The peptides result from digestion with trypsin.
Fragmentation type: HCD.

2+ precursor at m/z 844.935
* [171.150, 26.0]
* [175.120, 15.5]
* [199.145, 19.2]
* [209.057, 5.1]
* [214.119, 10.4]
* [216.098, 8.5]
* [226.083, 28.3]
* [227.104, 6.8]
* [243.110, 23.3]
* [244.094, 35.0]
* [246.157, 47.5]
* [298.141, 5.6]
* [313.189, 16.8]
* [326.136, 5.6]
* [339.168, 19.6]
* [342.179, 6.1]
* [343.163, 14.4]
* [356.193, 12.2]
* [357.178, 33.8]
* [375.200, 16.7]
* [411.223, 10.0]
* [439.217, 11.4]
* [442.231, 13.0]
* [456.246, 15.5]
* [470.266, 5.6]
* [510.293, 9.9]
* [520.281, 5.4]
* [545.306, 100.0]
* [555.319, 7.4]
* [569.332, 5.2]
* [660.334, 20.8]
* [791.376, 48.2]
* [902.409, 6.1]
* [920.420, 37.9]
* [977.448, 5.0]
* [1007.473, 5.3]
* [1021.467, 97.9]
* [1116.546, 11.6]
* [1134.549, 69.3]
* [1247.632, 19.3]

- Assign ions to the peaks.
  171.150 → a2
175.120 → y1
199.145 → b2
214.119 → int(VN)
216.098 → int(NQ(+0.98)-CO)
244.094 → int(NQ(+0.98))
246.157 → y2
313.189 → b3
343.163 → int(VNQ(+0.98))
357.178 → int(NQ(+0.98)L)
375.200 → y3
442.231 → b4
456.246 → int(VNQ(+0.98)L)
470.266 → int(NQ(+0.98)LL)
545.306 → y5
555.319 → b5
660.334 → y6
791.376 → y7
902.409 → y8-H2O
920.420 → y8
1021.467 → y9
1116.546 → y10-H2O
1134.549 → y10
1247.632 → y11

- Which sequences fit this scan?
  1) VVNQ(+0.98)LLTEMDGLEAR (confidence 0.98)

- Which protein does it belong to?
  Nuclear valosin-containing protein-like (NVL, O15381), residues 701 to 715.

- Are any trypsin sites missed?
  None.